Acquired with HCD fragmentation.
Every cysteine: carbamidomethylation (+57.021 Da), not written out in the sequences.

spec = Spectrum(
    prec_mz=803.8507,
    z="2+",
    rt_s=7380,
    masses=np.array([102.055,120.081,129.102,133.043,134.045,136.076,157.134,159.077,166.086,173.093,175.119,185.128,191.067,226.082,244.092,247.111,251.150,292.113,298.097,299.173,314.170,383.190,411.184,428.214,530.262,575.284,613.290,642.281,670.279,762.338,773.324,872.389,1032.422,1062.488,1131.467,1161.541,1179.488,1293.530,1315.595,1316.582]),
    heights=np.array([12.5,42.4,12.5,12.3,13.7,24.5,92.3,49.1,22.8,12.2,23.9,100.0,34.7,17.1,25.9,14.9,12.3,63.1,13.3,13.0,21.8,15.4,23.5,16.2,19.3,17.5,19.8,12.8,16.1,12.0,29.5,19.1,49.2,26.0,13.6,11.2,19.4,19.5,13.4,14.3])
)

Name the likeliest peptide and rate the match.
LAENFCVCHLATGD (99%)

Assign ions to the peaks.
ion	m/z
b2+	185.128
a2+	157.134
y3+	292.113
y9+	1032.422
TG internal	159.077
immonium F	120.081
y2+	191.067
y7+	773.324
EN internal	244.092
b4-NH3+	411.184
b3+	314.170
y6+	613.290
y11+	1293.530
y10+	1179.488
y8+	872.389
b5+	575.284
EN-H2O internal	226.082
b4+	428.214
y1+	134.045
b9+	1131.467
b11+	1315.595
CH internal	298.097
immonium E	102.055
immonium C(cam)	133.043
HL internal	251.150
AT internal	173.093

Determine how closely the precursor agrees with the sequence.
Computed m/z 803.8531, giving -2.9 ppm error.

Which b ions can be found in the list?
b2, b3, b4, b5, b9 and b11.

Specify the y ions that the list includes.
y1, y2, y3, y6, y7, y8, y9, y10 and y11.

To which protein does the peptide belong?
Adenylate kinase 2, mitochondrial (AK2, P54819), residues 35 to 48.